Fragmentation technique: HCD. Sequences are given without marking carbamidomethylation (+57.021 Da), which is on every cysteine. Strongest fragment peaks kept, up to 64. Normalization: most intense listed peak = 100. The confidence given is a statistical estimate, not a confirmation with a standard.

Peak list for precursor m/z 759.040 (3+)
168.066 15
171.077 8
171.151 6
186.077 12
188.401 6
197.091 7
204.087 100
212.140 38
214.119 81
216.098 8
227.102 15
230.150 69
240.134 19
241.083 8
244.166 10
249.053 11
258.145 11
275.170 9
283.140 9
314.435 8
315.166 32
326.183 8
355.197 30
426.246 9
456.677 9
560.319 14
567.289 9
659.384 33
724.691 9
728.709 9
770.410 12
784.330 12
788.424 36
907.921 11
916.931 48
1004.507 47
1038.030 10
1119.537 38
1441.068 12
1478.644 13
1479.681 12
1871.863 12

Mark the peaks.
275.170: y2, 560.319: y4, 659.384: y5, 788.424: y6, 1004.507: y8, 1119.537: y9, 1478.644: y12, 916.931: y15++, 214.119: b2, 315.166: b3, 1871.863: b16, 258.145: y2-NH3, 770.410: y6-H2O, 907.921: y15-H2O++, 197.091: b2-NH3, 326.183: b6-H2O++, 212.140: internal-TK-H2O, 216.098: internal-NT, 227.102: internal-PE, 230.150: internal-TK, 355.197: internal-KPE

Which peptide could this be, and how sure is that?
{"VNTKPEKTEEDSEEVREQK": "99%"}

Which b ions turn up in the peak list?
b2, b3 and b16.

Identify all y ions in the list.
y2, y4, y5, y6, y8, y9, y12 and y15.